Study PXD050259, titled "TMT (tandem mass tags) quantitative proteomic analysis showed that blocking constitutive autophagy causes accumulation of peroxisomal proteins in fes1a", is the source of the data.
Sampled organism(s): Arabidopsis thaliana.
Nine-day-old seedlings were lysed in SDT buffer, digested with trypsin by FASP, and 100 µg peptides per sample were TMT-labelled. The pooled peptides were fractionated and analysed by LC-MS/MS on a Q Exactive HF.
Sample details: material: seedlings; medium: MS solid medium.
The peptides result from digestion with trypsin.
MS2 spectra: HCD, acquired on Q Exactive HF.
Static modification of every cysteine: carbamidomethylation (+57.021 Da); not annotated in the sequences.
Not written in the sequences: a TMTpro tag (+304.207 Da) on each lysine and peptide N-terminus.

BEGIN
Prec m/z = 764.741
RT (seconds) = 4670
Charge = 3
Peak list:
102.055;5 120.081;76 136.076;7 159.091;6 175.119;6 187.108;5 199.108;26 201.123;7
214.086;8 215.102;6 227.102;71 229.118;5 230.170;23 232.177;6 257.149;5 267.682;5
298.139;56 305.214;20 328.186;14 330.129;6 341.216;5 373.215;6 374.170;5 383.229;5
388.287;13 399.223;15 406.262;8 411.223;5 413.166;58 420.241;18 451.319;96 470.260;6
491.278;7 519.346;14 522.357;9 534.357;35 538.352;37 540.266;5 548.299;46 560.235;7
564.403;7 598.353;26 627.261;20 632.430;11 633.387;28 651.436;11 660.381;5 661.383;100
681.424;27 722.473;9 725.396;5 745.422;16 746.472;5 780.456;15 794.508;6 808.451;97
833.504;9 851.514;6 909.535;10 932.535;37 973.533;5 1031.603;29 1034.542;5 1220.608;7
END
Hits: {"DAGIFPEADVDLFM[Oxidation]K": 0.99}
Mods: oxidation on M14
Formula: C92[13C]14H164N18[15N]4O31S
Calculated monoisotopic mass: 2291.2005 Da
Share of listed intensity explained: 74%
Bond coverage: 11 of 14
Precursor neutral mass: 2291.201 Da
What each peak is: immonium E at 102.06, immonium F at 120.08, internal DV-CO at 187.11, internal PE-CO at 199.11, internal DL-CO at 201.12, internal DV at 215.10, internal PE at 227.10, internal DL at 229.12, internal PEA at 298.14, cleaved tag at 305.21, internal VDL at 328.19, internal DVD at 330.13, y3-CH4SO++ at 341.22, y3++ at 373.22, internal FPE at 374.17, internal PEAD at 413.17, b1 at 420.24, y1 at 451.32, b2 at 491.28, y2-CH4SO at 534.36, b3 at 548.30, y2 at 598.35, internal PEADVD at 627.26, a4 at 633.39, b4 at 661.38, y3-CH4SO at 681.42, y3 at 745.42, a5 at 780.46, y4-CH4SO at 794.51, b5 at 808.45, y5-CH4SO at 909.54, y5 at 973.53, b7 at 1034.54, b9 at 1220.61